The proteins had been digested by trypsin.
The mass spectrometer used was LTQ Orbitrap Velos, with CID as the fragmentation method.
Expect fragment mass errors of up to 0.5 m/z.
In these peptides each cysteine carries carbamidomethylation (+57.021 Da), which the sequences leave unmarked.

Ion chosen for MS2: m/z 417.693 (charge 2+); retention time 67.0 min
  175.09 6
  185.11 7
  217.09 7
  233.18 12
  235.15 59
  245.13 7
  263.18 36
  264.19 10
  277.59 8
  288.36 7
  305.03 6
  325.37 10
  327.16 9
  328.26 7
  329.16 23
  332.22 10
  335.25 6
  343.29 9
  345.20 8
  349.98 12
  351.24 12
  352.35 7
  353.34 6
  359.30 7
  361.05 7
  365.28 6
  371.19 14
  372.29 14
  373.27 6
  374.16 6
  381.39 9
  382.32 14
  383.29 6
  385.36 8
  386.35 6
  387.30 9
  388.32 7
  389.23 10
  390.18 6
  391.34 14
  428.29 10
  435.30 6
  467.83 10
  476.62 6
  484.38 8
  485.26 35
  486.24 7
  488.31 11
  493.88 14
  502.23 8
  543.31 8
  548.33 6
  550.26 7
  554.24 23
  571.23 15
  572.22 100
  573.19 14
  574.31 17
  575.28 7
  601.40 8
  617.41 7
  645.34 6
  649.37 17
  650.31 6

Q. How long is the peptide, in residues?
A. The peptide is 7 residues long.

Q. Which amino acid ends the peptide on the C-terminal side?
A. R, arginine.

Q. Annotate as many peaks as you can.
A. y1 = 185.11; y2 = 371.19; y3 = 428.29; y4 = 485.26; y5 = 572.22; b2 = 263.18; b3 = 349.98; y5-H2O = 554.24; b2-H2O = 245.13; b3-H2O = 332.22; b4-H2O = 389.23; a2 = 235.15; y4 isotope = 486.24; y5 isotope = 573.19

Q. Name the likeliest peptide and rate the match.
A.
#1 DFSGGWR[Label:13C(6)15N(4)] (high, 99%)

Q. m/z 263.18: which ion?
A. mz=263.18; ion=b2; description=the first 2 residues (DF), charge 1+

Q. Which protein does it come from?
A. ATP-binding cassette sub-family F member 2 (ABCF2, Q9UG63), residues 228 to 234.

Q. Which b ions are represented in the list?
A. b2 and b3.

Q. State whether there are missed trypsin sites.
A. No site was missed.